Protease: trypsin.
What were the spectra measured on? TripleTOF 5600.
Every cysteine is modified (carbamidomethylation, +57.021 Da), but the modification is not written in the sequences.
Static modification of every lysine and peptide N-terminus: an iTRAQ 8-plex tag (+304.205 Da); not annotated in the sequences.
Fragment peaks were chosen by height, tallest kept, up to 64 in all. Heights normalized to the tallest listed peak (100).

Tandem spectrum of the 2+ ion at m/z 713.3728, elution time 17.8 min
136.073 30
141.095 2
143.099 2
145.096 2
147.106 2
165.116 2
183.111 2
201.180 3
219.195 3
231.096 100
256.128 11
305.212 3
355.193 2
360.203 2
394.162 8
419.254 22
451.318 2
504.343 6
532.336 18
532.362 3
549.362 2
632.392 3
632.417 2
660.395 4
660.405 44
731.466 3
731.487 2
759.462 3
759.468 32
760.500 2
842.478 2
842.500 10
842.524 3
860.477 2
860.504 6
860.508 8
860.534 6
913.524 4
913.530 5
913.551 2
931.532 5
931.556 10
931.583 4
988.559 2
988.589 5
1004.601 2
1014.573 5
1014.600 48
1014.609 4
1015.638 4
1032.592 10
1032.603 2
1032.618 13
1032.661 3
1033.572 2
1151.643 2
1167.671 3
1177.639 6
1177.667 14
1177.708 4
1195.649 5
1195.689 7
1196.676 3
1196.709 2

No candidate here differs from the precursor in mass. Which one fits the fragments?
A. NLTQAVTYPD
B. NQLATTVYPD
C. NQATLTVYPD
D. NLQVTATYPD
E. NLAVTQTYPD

D, peptide NLQVTATYPD.

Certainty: 0.99
Peak labels:
m/z 136.073: Imm-Y
m/z 231.096: y(2)
m/z 305.212: tag ion
m/z 394.162: y(3)
m/z 419.254: b(1)
m/z 504.343: a(2)
m/z 532.336: b(2)
m/z 632.392: a(3)
m/z 660.395: b(3)
m/z 731.466: a(4)
m/z 759.468: b(4)
m/z 842.500: b(5)-H2O
m/z 860.508: b(5)
m/z 913.551: b(6)-H2O
m/z 931.556: b(6)
m/z 1004.601: a(7)
m/z 1014.600: b(7)-H2O
m/z 1032.603: b(7)
m/z 1177.639: b(8)-H2O
m/z 1195.649: b(8)